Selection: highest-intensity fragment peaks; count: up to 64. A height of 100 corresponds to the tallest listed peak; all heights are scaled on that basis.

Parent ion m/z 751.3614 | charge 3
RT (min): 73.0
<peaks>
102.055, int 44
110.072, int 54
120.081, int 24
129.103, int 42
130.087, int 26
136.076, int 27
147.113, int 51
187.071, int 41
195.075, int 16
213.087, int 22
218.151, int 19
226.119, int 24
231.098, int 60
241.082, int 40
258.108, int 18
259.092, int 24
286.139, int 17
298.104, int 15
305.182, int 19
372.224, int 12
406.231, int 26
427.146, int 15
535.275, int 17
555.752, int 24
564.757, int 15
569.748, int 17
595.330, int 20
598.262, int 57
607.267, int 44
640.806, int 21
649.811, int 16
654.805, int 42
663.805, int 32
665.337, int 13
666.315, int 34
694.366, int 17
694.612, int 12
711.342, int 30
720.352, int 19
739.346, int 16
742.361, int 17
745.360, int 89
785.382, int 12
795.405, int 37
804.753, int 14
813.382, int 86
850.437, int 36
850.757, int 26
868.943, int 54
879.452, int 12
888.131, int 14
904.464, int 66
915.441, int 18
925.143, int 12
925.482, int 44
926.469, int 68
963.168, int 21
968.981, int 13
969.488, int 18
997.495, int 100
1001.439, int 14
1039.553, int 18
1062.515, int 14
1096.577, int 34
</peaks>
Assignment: EEGEAFAREHGLIFMETSAK
Assignment confidence: 0.99
Modifications: none; Chemical formula: C98H150N26O33S; Precursor error: +2.0 ppm; Backbone bonds with an ion: 15 of 19; Precursor neutral mass: 2251.062 Da; Order not shown by the fragments: A7-H10
Peak assignments:
ion	m/z
y_1 +K	147.113
y_2 +A	218.151
y_3 +S	305.182
y_4 +T	406.231
y_5 +E	535.275
y_6 +M	666.315
y_7 +F	813.382
y_8 +I	926.469
y_9 +L	1039.553
y_10 +G	1096.577
y_14^2	795.405
y_15^2 +F	868.943
y_16^2 +A	904.464
y_17^2 +E	968.981
y_18^2 +G	997.495
y_18^3	665.337
b_2 +EE	259.092
b_11^2	607.267
b_12^2 +L	663.805
b_13^2 +I	720.352
y_1-18	129.103
y_1-17	130.087
b_2-18	241.082
b_3-18	298.104
b_4-18	427.146
b_9-18	1001.439
b_10-18^2	569.748
b_11-18^2	598.262
b_12-18^2	654.805
b_13-18^2	711.342
a_1	102.055
a_2	231.098
precursor-18^3	745.360
EG internal	187.071
GEA internal	258.108
H immonium	110.072
F immonium	120.081
y_17^2 M+1	969.488

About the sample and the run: The analysed material came from Mus musculus. Experimental condition: strain: C57BL/10J; extract: SDS lysate, MED FASP LysC and trypsin digest. Proteolysis: trypsin. Spectra were acquired by HCD fragmentation; the instrument was Q Exactive HF.